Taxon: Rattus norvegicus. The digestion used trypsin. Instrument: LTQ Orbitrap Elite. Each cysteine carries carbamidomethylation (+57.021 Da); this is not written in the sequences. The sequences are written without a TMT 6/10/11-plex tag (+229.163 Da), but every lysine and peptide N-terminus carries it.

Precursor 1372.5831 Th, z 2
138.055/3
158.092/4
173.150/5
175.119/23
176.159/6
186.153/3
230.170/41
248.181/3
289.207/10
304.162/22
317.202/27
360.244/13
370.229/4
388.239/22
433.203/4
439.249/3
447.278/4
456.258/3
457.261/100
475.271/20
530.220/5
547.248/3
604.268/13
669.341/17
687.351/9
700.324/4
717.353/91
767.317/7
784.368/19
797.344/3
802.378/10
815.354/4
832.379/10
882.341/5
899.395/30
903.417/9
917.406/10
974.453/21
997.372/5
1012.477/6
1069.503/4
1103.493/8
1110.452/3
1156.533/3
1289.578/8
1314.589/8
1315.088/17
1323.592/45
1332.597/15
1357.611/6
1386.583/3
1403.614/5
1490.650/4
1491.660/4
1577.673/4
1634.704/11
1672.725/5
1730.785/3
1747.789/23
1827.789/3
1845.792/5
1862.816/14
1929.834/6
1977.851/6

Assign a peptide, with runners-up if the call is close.
SAS(+79.97)PDDDLGSSNWEAADLGNEER - firm

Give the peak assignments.
175.119 [y1] | 304.162 [y2] | 433.203 [y3] | 547.248 [y4] | 604.268 [y5] | 717.353 [y6] | 832.379 [y7] | 903.417 [y8] | 974.453 [y9] | 1103.493 [y10] | 1289.578 [y11] | 1403.614 [y12] | 1490.650 [y13] | 1577.673 [y14] | 1634.704 [y15] | 1747.789 [y16] | 1862.816 [y17] | 1977.851 [y18] | 317.202 [b1] | 388.239 [b2] | 767.317 [b5] | 882.341 [b6] | 997.372 [b7] | 1110.452 [b8] | 158.092 [y1-NH3] | 530.220 [y4-NH3] | 700.324 [y6-NH3] | 815.354 [y7-NH3] | 1386.583 [y12-NH3] | 1845.792 [y17-NH3] | 370.229 [b2-H2O] | 457.261 [b3-H3PO4] | 669.341 [b5-H3PO4] | 784.368 [b6-H3PO4] | 899.395 [b7-H3PO4] | 1012.477 [b8-H3PO4] | 1069.503 [b9-H3PO4] | 1156.533 [b10-H3PO4] | 1357.611 [b12-H3PO4] | 1672.725 [b14-H3PO4] | 1929.834 [b17-H3PO4] | 289.207 [a1] | 360.244 [a2] | 1323.592 [p-H3PO4++] | 230.170 [whole tag] | 1491.660 [y13 isotope]